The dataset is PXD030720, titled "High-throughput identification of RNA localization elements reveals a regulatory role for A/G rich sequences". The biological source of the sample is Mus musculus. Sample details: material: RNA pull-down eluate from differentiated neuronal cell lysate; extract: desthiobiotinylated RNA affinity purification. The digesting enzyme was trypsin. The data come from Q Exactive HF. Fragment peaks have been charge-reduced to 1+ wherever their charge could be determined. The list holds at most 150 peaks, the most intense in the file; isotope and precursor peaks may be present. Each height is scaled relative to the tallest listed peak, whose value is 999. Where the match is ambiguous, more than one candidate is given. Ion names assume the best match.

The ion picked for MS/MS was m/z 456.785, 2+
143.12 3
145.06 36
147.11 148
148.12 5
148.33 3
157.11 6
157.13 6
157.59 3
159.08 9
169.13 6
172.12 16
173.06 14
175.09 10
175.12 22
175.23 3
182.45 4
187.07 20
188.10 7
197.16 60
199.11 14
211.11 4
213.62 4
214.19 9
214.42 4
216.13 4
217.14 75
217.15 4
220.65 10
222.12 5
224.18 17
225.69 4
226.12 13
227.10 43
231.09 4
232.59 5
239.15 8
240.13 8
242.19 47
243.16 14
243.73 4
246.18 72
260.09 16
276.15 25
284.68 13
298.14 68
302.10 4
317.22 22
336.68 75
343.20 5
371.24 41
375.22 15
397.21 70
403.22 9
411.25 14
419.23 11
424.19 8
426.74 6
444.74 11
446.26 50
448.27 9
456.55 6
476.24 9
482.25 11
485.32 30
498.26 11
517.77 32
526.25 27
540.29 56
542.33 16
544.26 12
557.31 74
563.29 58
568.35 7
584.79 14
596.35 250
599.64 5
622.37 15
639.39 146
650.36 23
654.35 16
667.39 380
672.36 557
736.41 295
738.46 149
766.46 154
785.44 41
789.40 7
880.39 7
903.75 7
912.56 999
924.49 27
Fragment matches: 147.11 y1, 148.12 y1 isotope, 246.18 y2, 317.22 y3, 371.24 b3, 448.27 precursor-NH3 2+, 542.33 y5, 568.35 a5, 596.35 b5, 639.39 a6, 650.36 b6-NH3, 667.39 b6, 738.46 a7, 766.46 b7, 912.56 precursor
Best match: RLTPQAVK
Confidence in the match: 95%
Could also be: nothing close
Chemical formula: C40H73N13O11
Calculated mass: 911.5553 Da
Backbone bonds with an ion: 4 of 7
Taxon: Mus musculus
Stretches of unproven order: R1-T3, P4-Q5